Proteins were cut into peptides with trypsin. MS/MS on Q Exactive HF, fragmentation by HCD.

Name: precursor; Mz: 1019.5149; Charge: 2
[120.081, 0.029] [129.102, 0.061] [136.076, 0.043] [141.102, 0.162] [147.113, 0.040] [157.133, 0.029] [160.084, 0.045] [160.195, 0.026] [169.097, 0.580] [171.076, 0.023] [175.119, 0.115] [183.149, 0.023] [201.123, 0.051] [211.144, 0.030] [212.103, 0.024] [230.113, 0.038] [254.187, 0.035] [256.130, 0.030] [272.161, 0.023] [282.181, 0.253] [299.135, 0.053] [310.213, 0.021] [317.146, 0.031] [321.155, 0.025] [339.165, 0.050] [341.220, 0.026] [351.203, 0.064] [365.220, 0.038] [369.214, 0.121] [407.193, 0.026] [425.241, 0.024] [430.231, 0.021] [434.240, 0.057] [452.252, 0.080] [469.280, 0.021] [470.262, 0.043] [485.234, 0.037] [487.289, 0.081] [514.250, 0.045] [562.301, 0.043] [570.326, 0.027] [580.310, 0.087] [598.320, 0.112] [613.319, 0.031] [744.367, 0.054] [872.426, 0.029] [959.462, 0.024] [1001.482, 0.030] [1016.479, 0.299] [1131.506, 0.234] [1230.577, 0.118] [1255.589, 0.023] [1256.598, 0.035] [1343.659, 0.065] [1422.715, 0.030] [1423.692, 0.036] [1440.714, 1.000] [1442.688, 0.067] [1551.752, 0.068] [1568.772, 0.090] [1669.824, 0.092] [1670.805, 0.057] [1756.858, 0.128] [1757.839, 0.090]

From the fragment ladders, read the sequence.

Neutral mass 2037.015 Da (precursor m/z 1019.5149, 2+).

y ladder, read from the C-terminal end, beginning with water plus a proton (19.018):
y1 175.119: +156.101 = R
y? 744.367: +569.248 = a gap (residues unknown)
y? 872.426: +128.059 = Q
y? 959.462: +87.036 = S
y? 1016.479: +57.017 = G
y? 1131.506: +115.027 = D
y? 1230.577: +99.071 = V
y? 1343.659: +113.082 = L/I
y? 1440.714: +97.055 = P
y? 1568.772: +128.058 = Q
y? 1669.824: +101.052 = T
y? 1756.858: +87.034 = S
Step from the last y ion to MH+: 281.16 = a gap (residues unknown)

The b series goes from the N-terminus, and its starting value is a proton (1.007):
b2 169.097: +168.090 = a gap that may be A + P (this step gives no order)
b3 282.181: +113.084 = L/I
b4 369.214: +87.033 = S
b5 470.262: +101.048 = T
b6 598.320: +128.058 = Q

These singly charged ions give only part of the sequence: <168.090>LSTQPLVDGSQ<569.248>R. L = Leu or Ile.

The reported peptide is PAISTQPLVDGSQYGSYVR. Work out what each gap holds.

PA weighs 168.090, for the gap of 168.090.
YGSYV weighs 569.249, for the gap of 569.248.
Peptide mass: 2037.017 Da (calculated).

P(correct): 99%
Fragment annotation: 1440.714 = y13; 169.097 = b2; 1016.479 = y9; 282.181 = b3; 1131.506 = y10; 141.102 = a2; 1756.858 = y16; 369.214 = b4; 1230.577 = y11; 175.119 = y1; 598.320 = b6; 1669.824 = y15; 1568.772 = y14; 580.310 = b6-H2O; 452.252 = b5-H2O; 1551.752 = y14-NH3; 1343.659 = y12; 351.203 = b4-H2O; 744.367 = y6; 299.135 = STQ-H2O internal; 201.123 = IS internal; 470.262 = b5; 136.076 = immonium Y; 230.113 = TQ internal; 1423.692 = y13-NH3; 254.187 = a3; 317.146 = STQ internal; 211.144 = PL internal; 1422.715 = y13-H2O; 872.426 = y7; 570.326 = a6; 407.193 = GSYV internal; 341.220 = a4; 425.241 = PLVD internal; 212.103 = TQ-H2O internal; 959.462 = y8; 183.149 = PL-CO internal; 272.161 = AIS internal; 310.213 = PLV internal; 430.231 = ISTQ internal